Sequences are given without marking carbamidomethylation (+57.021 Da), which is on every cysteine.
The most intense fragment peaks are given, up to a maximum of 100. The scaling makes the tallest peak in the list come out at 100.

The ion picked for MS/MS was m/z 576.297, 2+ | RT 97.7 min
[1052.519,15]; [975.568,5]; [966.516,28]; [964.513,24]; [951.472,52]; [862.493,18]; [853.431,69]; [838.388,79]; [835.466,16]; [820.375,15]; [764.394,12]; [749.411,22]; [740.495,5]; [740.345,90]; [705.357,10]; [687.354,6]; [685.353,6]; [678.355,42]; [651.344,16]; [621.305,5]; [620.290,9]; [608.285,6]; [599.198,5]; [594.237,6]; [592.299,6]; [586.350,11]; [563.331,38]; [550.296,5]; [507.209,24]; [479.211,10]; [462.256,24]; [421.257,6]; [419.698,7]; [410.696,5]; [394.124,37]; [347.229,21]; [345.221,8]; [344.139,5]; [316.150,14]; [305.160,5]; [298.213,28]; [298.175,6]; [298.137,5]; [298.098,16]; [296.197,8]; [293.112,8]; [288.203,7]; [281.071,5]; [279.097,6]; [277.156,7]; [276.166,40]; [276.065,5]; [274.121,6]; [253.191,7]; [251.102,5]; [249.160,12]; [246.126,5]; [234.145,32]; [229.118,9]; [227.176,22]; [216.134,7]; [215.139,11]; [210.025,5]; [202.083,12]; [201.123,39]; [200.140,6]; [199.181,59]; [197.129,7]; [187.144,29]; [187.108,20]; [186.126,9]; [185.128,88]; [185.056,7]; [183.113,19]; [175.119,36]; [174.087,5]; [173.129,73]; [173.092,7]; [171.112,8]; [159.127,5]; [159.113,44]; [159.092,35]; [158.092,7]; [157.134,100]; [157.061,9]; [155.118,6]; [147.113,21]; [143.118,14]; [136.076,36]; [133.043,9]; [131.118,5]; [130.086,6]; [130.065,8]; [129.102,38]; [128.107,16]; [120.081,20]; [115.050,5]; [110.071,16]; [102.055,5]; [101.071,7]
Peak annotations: Q immonium 101.071, F immonium 120.081, C(cam) immonium 133.043, y1-NH3 158.092, a2 173.129, y1 175.119, b2-H2O 183.113, b2 201.123, y2 288.203, b3-H2O 296.197, y6-H2O²⁺ 410.696, y6²⁺ 419.698, y4 563.331, y5 678.355, y6-H2O 820.375, y6 838.388, y7 951.472, y8 1052.519
Best hit: VTLCDFQIR
Est. probability: 0.99
Could also be: n/a
Calculated monoisotopic mass: 1150.5805 Da
Share of listed intensity explained: 25%
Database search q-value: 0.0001
Observed mass: 1150.579 Da
Order not fixed by the main ion series: F6-Q7
Apparently also in the isolation window: SVEALTEFVR (2+, m/z 575.81): b2 187.108, b3 316.150, y3 421.257, y4 550.296, y5 651.344, y7 835.466, y8 964.513

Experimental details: This sample is of Dreissena rostriformis bugensis origin. Cleavage enzyme: trypsin. The instrument used was Q Exactive HF-X.